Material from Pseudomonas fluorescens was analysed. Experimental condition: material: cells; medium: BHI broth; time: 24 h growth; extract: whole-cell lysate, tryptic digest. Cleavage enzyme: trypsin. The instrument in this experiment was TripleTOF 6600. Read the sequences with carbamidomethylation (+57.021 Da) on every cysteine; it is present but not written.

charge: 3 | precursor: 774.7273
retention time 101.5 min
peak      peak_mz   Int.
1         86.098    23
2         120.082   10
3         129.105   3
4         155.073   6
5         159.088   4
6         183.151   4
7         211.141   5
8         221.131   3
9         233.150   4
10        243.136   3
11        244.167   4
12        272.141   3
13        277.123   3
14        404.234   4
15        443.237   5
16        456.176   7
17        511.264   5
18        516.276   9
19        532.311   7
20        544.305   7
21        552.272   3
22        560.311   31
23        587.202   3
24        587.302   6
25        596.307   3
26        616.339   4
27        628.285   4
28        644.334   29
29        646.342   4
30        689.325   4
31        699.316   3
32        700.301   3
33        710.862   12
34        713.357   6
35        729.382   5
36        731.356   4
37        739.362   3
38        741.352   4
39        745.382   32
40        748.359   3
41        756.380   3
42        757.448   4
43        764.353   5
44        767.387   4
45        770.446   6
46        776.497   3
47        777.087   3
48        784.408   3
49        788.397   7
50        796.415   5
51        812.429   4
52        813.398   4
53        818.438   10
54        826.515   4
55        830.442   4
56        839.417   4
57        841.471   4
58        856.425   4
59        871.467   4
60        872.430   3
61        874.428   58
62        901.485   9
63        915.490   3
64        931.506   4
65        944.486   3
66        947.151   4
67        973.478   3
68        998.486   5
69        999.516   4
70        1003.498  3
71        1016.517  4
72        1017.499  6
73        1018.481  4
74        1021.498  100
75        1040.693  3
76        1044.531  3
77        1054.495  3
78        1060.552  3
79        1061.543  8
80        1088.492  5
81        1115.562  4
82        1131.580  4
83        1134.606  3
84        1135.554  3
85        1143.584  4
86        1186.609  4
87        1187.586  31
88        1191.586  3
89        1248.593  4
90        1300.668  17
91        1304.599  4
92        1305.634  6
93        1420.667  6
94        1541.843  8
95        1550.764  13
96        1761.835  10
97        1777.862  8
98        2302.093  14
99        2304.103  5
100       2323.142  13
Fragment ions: 86.098 = immonium L/I, 120.082 = immonium F, 221.131 = a2, 532.311 = y5, 587.302 = b11-H2O++, 596.307 = b11++, 646.342 = y6, 710.862 = y14++, 729.382 = y7-H2O, 756.380 = b7-NH3, 788.397 = b15++, 818.438 = y8, 931.506 = y9, 973.478 = b9, 1016.517 = b19++, 1044.531 = b10, 1060.552 = y10, 1131.580 = y11, 1191.586 = b11
Candidate peptides: {"TFPIKDAEAAFAELATNQISGK": "probable, 90%"}
Mods: none
Chemical formula: C104H164N26O34
Monoisotopic mass: 2321.1903 Da
Precursor error: -13.0 ppm
Explained intensity: 15%
Cleavages seen: 11 of 21
Order taken from the database: T1-E8, Q18-I19, S20-K22